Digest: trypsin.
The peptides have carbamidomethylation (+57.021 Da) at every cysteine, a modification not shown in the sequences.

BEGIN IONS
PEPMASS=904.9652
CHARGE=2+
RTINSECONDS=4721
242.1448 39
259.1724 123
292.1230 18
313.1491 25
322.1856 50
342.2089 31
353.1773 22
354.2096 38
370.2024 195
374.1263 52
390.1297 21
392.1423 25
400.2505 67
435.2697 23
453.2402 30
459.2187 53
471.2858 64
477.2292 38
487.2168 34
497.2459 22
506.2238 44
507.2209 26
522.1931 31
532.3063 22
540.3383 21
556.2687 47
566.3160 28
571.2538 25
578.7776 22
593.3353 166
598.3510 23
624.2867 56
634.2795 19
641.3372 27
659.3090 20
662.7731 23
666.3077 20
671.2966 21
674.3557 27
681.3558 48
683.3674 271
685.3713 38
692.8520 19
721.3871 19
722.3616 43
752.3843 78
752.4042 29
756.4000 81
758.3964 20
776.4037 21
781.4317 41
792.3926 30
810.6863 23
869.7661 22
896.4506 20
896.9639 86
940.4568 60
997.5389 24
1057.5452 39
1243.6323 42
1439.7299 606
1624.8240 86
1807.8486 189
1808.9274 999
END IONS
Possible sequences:
1) AIGQPVDAGMLYGTLFR (99%)
Mods: none
Elemental formula: C82H129N21O23S
Bonds covered: 10 of 16
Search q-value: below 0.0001
Assigned peaks: y2+ = 322.1856, b4-NH3+ = 353.1773, b4+ = 370.2024, y3+ = 435.2697, PVDAGM internal = 571.2538, y5+ = 593.3353, b7+ = 681.3558, b8+ = 752.3843, y6+ = 756.4000, b9-NH3+ = 792.3926, precursor-NH3++ = 896.4506, b10+ = 940.4568, y9+ = 1057.5452, y11+ = 1243.6323, y13+ = 1439.7299, y15+ = 1624.8240, precursor+ = 1808.9274